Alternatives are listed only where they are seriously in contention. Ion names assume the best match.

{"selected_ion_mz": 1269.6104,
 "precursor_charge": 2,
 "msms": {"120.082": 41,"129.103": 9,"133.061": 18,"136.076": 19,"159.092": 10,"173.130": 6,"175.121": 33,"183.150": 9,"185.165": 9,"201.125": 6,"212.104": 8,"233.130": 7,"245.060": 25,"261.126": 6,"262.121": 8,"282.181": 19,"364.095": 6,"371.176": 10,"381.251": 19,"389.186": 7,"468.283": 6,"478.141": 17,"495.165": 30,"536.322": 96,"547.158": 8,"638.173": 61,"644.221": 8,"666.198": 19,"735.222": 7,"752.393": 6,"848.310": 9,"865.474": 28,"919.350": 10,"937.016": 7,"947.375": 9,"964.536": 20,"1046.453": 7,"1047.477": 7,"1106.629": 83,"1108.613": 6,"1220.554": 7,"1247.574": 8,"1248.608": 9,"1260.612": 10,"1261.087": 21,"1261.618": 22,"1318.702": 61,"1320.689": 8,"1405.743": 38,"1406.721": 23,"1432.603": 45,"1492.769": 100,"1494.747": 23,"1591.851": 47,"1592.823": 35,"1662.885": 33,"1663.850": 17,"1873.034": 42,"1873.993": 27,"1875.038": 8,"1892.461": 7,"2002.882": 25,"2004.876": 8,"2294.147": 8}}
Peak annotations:
- 1492.77: y14
- 536.32: y4
- 1106.63: y10
- 1318.70: y12
- 1591.85: y15
- 1432.60: b13
- 1873.03: y18
- 120.08: F immonium
- 1405.74: y13
- 1662.89: y16
- 175.12: y1
- 865.47: y7
- 2002.88: b19
- 245.06: b2
- 1261.09: precursor-NH3^2
- 964.54: y8
- 381.25: int PLAV
- 666.20: b5
- 282.18: int PLA
- 371.18: int C(cam)PL
- 1260.61: precursor-H2O^2
- 947.38: b8
- 262.12: int FN
- 2294.15: y21
- 1046.45: b9
- 937.02: y18^2
- 752.39: y6
- 468.28: int PLAVS
Suggested sequence: M(ox)D(-h2o)FNC(cam)PLAVSSPDAAVLTDIFTR (probable, 90%)
Error: +5.2 ppm | Share of listed intensity explained: 64% | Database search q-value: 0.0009 | Measured neutral mass: 2537.206 Da | Order taken from the database: M1-D2, F3-C5, P6-L7, P12-D13, T18-D19, I20-T22

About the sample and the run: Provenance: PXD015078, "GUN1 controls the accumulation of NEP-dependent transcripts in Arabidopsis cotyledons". The sample under study is from Arabidopsis thaliana. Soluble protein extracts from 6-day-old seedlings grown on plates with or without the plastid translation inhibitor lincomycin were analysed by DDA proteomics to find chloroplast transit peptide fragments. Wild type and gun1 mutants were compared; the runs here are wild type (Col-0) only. Enzymatic digestion was performed using trypsin. The data come from Q Exactive.